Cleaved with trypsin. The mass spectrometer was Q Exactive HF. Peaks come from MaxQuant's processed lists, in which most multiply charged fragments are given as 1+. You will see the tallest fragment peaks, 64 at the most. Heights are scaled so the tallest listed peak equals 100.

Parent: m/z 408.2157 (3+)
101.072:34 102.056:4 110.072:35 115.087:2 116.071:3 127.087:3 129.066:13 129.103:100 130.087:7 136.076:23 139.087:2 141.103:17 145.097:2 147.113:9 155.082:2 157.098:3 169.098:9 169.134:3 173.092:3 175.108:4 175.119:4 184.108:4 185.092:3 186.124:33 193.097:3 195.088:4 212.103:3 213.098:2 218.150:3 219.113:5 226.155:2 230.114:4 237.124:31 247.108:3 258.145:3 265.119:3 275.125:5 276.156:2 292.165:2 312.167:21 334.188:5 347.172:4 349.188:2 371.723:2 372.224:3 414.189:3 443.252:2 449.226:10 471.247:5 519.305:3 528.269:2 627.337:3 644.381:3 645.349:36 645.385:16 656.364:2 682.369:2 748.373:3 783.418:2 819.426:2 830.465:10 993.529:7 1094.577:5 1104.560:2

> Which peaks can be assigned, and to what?
mz,ion
101.072,a2
110.072,H immonium
129.066,b2
136.076,Y immonium
157.098,y2-H2O
175.108,y2
212.103,b3-H2O
230.114,b3
312.167,y3
334.188,internal PVH
349.188,internal YGK
449.226,y4
471.247,internal PVHH
528.269,internal PVHHG
645.349,y6
830.465,y8
993.529,y9
1094.577,y10

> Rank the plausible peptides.
GATYGKPVHHGV
Probability correct: 0.99
Next best: none close

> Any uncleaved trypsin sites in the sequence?
No missed cleavages.

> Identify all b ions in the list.
b2 and b3.

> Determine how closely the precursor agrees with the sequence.
Calculated m/z 408.2158 implies an error of -0.2 ppm.